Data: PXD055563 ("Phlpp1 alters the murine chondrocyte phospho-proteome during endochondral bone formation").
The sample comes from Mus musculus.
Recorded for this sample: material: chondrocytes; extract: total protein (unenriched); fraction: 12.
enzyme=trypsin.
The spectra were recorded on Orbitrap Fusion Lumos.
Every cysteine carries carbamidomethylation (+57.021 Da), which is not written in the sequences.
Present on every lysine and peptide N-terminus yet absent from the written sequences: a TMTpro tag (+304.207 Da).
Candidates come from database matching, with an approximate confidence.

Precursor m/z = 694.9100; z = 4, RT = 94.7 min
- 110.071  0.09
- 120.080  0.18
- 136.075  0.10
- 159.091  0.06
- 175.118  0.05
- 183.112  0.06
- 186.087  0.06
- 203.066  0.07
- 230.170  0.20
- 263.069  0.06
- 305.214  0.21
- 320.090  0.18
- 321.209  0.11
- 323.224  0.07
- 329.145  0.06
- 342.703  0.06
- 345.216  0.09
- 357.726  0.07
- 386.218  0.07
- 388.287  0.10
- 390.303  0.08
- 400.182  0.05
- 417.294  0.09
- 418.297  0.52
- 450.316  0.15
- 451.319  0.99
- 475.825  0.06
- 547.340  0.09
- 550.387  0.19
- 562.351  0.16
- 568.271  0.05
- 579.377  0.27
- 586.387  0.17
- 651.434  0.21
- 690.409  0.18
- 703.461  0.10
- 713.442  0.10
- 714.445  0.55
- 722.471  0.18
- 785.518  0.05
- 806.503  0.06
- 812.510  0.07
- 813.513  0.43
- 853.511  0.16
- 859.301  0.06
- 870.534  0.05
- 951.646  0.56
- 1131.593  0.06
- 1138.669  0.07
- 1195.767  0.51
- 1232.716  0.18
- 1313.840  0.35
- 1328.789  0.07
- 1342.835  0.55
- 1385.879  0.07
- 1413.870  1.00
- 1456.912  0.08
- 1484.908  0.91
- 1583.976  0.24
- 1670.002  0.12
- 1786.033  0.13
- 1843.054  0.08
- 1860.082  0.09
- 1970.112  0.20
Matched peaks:
- 120.080: Imm-F
- 186.087: internal GQ
- 203.066: internal SD
- 305.214: cleaved tag
- 390.303: a1
- 400.182: internal DGQV
- 418.297: b1
- 451.319: y1
- 562.351: y2-NH3
- 579.377: y2
- 690.409: precursor-H2O 4+
- 806.503: y4
- 951.646: b3
- 1195.767: b5
- 1342.835: b6
- 1385.879: a7
- 1413.870: b7
- 1456.912: a8
- 1484.908: b8
- 1583.976: b9
- 1786.033: b11
- 1843.054: b12
Leading candidate: ITKPFFAAVSDGQVQQK
P(correct): 99%
Runners-up: nothing close
PTMs: only the fixed ones; Calculated monoisotopic mass: 2775.6105 Da; Error: +0.1 ppm; Intensity explained: 57%; Bonds covered: 12 of 16; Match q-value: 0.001; Protein's organism: Mus musculus; Precursor neutral mass: 2775.611 Da